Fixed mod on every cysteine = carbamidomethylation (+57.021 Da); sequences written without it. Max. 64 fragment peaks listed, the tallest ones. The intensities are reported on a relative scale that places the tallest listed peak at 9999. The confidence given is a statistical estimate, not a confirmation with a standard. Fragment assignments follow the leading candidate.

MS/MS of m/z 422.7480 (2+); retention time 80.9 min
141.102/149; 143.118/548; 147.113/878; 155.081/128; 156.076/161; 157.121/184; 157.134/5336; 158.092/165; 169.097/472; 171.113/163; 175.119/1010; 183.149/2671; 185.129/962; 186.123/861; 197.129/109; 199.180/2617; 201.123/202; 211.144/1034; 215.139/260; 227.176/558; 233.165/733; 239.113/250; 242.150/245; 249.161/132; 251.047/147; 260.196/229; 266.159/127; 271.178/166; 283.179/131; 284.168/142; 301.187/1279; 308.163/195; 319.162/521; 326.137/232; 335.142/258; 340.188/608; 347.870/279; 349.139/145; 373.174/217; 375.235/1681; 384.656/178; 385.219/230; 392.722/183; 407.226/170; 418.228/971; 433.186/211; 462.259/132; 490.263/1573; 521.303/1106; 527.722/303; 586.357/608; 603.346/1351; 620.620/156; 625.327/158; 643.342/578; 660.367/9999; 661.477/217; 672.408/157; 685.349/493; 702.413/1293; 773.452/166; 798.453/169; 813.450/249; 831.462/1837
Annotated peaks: 175.119 -> y(1); 375.235 -> y(3); 490.263 -> y(4); 603.346 -> y(5); 660.367 -> y(6); 773.452 -> y(7); 185.129 -> b(2); 242.150 -> b(3); 158.092 -> y(1)-NH3; 271.178 -> y(2)-NH3; 643.342 -> y(6)-NH3; 157.134 -> a(2); 143.118 -> int. IG-CO; 171.113 -> int. IG; 201.123 -> int. SL; 373.174 -> int. GIDS
Top candidate: AIGIDSLR (0.99)
Elemental formula: C36H65N11O12
Theoretical neutral mass: 843.4814 Da
Mass error: +0.0 ppm
Share of listed intensity explained: 50%
Source protein: AMP nucleosidase (B9G79_12580, A0A1Z3NA88)
Protein positions: 235-242
Taxon: Bdellovibrio bacteriovorus
Observed mass: 843.481 Da
Peptide ends: one end was not made by the enzyme

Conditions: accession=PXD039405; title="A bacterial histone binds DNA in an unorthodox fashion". Protease for the digest: trypsin. Fragmented by HCD.